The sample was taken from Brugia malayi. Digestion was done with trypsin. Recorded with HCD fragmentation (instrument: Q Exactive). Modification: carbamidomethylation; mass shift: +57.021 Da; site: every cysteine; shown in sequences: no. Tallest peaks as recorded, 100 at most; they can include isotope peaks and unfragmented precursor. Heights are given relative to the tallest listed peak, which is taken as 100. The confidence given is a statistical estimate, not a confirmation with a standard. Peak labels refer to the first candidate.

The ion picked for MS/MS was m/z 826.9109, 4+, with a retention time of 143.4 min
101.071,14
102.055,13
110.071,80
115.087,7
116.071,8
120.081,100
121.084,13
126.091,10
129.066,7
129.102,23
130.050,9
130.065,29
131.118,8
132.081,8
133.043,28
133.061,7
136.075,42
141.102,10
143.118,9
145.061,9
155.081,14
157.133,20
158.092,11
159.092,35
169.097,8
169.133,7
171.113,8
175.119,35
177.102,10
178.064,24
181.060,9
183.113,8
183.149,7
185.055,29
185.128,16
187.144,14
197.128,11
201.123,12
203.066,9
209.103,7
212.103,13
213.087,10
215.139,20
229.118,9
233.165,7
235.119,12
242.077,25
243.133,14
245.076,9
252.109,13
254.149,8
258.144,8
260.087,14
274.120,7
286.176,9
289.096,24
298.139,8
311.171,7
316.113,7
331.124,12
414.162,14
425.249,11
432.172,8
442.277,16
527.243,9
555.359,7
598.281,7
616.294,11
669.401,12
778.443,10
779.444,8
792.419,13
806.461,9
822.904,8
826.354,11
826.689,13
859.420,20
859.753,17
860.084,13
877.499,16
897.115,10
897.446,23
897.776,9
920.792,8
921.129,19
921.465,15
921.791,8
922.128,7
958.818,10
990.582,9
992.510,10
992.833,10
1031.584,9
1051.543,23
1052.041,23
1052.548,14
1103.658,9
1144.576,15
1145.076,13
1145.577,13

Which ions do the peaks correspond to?
175.12 is y1 +R, 442.28 is y4 +PAV, 555.36 is y5 +L, 669.40 is y6 +N, 806.46 is y7 +H, 877.50 is y8 +A, 990.58 is y9 +L, 1103.66 is y10 +L, 1051.54 is y19++, 1144.58 is y20++ +W, 859.42 is y22+++ +CQ, 897.12 is y23+++ +I, 920.79 is y24+++ +A, 203.07 is b2 +DS, 260.09 is b3 +G, 331.12 is b4 +A, 432.17 is b5 +T, 616.29 is b7 +LA, 158.09 is y1-NH3, 425.25 is y4-NH3, 185.06 is b2-H2O, 242.08 is b3-H2O, 414.16 is b5-H2O, 527.24 is b6-H2O, 598.28 is b7-H2O, 129.07 is int(GA), 141.10 is int(PA-CO), 143.12 is int(AV-CO), 145.06 is int(SG), 157.13 is int(LA-CO), 169.10 is int(PA), 171.11 is int(AV), 185.13 is int(LA), 187.14 is int(TL-CO), 197.13 is int(TL-H2O), 209.10 is int(AH), 215.14 is int(TL), 245.08 is int(DE), 252.11 is int(NH), 274.12 is int(IC), 286.18 is int(ATL), 289.10 is int(CQ), 316.11 is int(DEA), 101.07 is Imm-Q, 102.06 is Imm-E, 110.07 is Imm-H, 120.08 is Imm-F, 133.04 is Imm-C(cam), 159.09 is Imm-W, 121.08 is Imm-F isotope, 859.75 is y22+++ isotope, 860.08 is y22+++ 2nd isotope, 897.45 is y23+++ isotope, 897.78 is y23+++ 2nd isotope, 921.13 is y24+++ isotope, 921.47 is y24+++ 2nd isotope, 1052.04 is y19++ isotope, 1052.55 is y19++ 2nd isotope, 1145.08 is y20++ isotope, 1145.58 is y20++ 2nd isotope

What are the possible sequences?
DSGATLAICQWGFDDEANHLLLAHNLPAVR
Estimated confidence: high

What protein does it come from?
T-complex protein 1 subunit epsilon (Bma-cct-5, A0A4E9F855), residues 295 to 324.